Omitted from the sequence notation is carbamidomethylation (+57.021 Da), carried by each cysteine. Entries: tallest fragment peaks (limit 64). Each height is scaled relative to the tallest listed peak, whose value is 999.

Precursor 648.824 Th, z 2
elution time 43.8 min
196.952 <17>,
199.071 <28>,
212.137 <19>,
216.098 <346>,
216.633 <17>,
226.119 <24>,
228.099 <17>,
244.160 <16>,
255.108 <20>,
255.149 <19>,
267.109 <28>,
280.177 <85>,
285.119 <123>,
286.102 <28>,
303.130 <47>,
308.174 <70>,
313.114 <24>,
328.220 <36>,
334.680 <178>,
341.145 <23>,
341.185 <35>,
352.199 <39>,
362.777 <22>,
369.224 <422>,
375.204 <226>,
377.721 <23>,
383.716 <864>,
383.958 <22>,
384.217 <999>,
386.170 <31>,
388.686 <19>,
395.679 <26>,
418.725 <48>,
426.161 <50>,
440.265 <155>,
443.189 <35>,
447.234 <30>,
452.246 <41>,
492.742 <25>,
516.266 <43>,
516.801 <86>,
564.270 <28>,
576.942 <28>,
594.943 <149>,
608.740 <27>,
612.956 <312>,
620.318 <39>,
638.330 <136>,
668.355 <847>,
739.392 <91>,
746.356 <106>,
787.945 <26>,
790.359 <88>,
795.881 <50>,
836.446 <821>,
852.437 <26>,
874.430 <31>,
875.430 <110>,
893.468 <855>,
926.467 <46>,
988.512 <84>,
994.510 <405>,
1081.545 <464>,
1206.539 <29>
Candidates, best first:
#1 TNSTGPAPMAPPR: 0.99
Formula: C54H89N17O18S | Intensity explained: 55% | Protein match: Transcription intermediary factor 1-beta (TRIM28, Q13263) | Residues: 415-427 | Taxon: Homo sapiens | Neutral mass: 1295.633 Da | Stretches of unproven order: T1-N2, P8-M9, P11-R13
What each peak is:
196.952 <17> ?,
199.071 <28> b2-17,
212.137 <19> ?,
216.098 <346> b2,
216.633 <17> ?,
226.119 <24> GPA internal,
228.099 <17> ?,
244.160 <16> ?,
255.108 <20> ?,
255.149 <19> y2-17,
267.109 <28> ?,
280.177 <85> ?,
285.119 <123> b3-18,
286.102 <28> b3-17,
303.130 <47> b3,
308.174 <70> ?,
313.114 <24> ?,
328.220 <36> ?,
334.680 <178> y6^2+,
341.145 <23> ?,
341.185 <35> ?,
352.199 <39> y3-17,
362.777 <22> ?,
369.224 <422> y3,
375.204 <226> ?,
377.721 <23> ?,
383.716 <864> ?,
383.958 <22> ?,
384.217 <999> ?,
386.170 <31> b4-18,
388.686 <19> ?,
395.679 <26> ?,
418.725 <48> y8^2+,
426.161 <50> ?,
440.265 <155> y4,
443.189 <35> b5-18,
447.234 <30> y9^2+,
452.246 <41> ?,
492.742 <25> ?,
516.266 <43> ?,
516.801 <86> ?,
564.270 <28> ?,
576.942 <28> ?,
594.943 <149> ?,
608.740 <27> ?,
612.956 <312> ?,
620.318 <39> ?,
638.330 <136> ?,
668.355 <847> y6,
739.392 <91> y7,
746.356 <106> ?,
787.945 <26> ?,
790.359 <88> ?,
795.881 <50> ?,
836.446 <821> y8,
852.437 <26> ?,
874.430 <31> ?,
875.430 <110> ?,
893.468 <855> y9,
926.467 <46> ?,
988.512 <84> ?,
994.510 <405> y10,
1081.545 <464> y11,
1206.539 <29> ?

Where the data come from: Origin (species): Homo sapiens. Experimental condition: run type: fraction series; material: cell lysate tryptic digest; method: 2D SCX-RP UHPLC-MS/MS, long gradients; fraction: SCX 500 mM salt step. Peptide fragmentation: HCD.